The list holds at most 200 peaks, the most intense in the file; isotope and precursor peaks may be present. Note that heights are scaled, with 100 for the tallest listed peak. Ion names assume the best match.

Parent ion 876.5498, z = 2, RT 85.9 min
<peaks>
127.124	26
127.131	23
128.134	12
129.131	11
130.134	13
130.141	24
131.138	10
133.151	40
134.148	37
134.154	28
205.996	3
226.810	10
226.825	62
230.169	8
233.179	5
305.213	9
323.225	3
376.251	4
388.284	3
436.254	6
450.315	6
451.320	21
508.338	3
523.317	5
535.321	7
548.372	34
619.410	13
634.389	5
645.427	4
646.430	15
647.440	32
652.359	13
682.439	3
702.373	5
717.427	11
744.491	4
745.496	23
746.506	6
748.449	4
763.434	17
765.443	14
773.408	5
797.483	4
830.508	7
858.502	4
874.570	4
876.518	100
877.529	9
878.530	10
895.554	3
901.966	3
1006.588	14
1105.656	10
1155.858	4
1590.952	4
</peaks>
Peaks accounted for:
tag reporter 127.124
tag reporter 127.131
tag reporter 128.134
tag reporter 129.131
tag reporter 130.134
tag reporter 130.141
tag reporter 131.138
tag reporter 133.151
tag reporter 134.148
tag reporter 134.154
intact tag 305.213
b(1) 376.251
y(1) 451.320
b(2) 523.317
y(3) 647.440
b(3) 652.359
b(4) 765.443
y(5) 874.570
b(5) 878.530
b(6) 1006.588
b(7) 1105.656
Candidate: (tmtpro)-AFELIQVPVK(tmtpro) [0.98]
Modified residues: a TMTpro tag on the N-terminus and a TMTpro tag on K10
Calculated monoisotopic mass: 1751.0842 Da
Precursor mass error: +0.5 ppm
Explained intensity: 47%
Bond coverage: 8 of 9
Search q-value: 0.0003
Neutral mass: 1751.085 Da
Residues the ladder does not order: P8-V9

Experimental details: Protease for the digest: trypsin. The experiment used Orbitrap Fusion Lumos as its mass spectrometer.